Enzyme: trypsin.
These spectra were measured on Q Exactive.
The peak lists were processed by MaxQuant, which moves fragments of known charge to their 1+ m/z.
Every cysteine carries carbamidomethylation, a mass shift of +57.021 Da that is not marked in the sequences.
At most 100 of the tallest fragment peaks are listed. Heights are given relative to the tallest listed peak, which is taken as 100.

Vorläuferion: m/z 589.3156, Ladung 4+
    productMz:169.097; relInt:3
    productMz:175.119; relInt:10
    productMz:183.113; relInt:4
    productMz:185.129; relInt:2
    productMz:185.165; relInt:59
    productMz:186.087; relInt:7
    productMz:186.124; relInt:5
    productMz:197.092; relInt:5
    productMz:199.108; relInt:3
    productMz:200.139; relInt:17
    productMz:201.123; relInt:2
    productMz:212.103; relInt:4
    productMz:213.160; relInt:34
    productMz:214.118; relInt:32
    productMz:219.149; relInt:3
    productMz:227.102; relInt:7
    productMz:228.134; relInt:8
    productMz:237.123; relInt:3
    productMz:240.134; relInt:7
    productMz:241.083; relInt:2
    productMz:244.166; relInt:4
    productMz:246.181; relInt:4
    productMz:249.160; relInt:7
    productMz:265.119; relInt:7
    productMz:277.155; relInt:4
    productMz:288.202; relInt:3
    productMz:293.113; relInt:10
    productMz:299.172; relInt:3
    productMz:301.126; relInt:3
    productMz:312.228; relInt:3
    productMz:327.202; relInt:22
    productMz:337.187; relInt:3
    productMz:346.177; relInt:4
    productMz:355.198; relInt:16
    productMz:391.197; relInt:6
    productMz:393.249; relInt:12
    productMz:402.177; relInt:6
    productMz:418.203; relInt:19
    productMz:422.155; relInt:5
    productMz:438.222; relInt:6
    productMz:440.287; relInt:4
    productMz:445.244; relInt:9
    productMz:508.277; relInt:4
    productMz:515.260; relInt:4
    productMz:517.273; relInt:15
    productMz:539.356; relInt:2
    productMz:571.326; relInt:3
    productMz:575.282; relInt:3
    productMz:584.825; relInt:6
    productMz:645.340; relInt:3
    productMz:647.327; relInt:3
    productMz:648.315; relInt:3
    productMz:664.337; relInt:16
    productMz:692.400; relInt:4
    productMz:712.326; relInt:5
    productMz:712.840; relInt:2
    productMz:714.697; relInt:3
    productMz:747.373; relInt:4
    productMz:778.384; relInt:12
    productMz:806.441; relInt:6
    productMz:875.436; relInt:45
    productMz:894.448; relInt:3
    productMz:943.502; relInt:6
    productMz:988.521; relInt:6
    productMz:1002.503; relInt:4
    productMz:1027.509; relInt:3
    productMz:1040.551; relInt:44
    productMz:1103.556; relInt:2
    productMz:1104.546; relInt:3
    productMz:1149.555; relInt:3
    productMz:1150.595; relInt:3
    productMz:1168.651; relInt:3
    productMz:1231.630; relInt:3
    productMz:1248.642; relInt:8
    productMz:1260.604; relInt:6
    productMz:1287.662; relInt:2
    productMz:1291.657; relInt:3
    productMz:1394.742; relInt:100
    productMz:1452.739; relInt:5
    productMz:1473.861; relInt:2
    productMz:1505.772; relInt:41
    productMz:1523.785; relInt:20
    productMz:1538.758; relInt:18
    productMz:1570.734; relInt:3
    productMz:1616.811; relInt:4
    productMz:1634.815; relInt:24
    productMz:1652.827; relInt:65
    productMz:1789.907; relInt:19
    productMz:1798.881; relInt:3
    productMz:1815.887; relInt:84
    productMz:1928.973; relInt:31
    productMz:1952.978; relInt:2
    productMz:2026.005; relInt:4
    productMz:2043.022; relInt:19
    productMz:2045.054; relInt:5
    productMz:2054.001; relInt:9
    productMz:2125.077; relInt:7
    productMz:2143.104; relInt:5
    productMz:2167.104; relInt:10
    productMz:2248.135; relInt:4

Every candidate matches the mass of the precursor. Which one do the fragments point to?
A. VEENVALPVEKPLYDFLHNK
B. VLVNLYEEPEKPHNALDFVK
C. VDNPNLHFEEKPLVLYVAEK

B, sequence VLVNLYEEPEKPHNALDFVK. Matched b and y ion counts: 0 for A, 19 for B and 0 for C.

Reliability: 99%
Matched peaks: {"246.181": "y2", "393.249": "y3", "508.277": "y4", "692.400": "y6", "806.441": "y7", "943.502": "y8", "1040.551": "y9", "1168.651": "y10", "584.825": "y10(2+)", "1394.742": "y12", "1523.785": "y13", "1652.827": "y14", "1815.887": "y15", "1928.973": "y16", "2043.022": "y17", "714.697": "y18(3+)", "213.160": "b2", "312.228": "b3", "539.356": "b5", "1505.772": "y13-18", "1634.815": "y14-18", "2026.005": "y17-17", "2125.077": "y18-17", "185.165": "a2", "185.129": "internal AL", "186.087": "internal NA", "186.124": "internal VN-28", "199.108": "internal EP-28", "200.139": "internal NL-28", "214.118": "internal VN", "227.102": "internal EP", "228.134": "internal NL", "249.160": "internal LY-28", "265.119": "internal YE-28", "277.155": "internal LY", "293.113": "internal YE", "299.172": "internal NAL", "327.202": "internal LVN", "337.187": "internal PEK-18", "355.198": "internal PEK", "391.197": "internal NLY", "422.155": "internal YEE", "440.287": "internal LVNL"}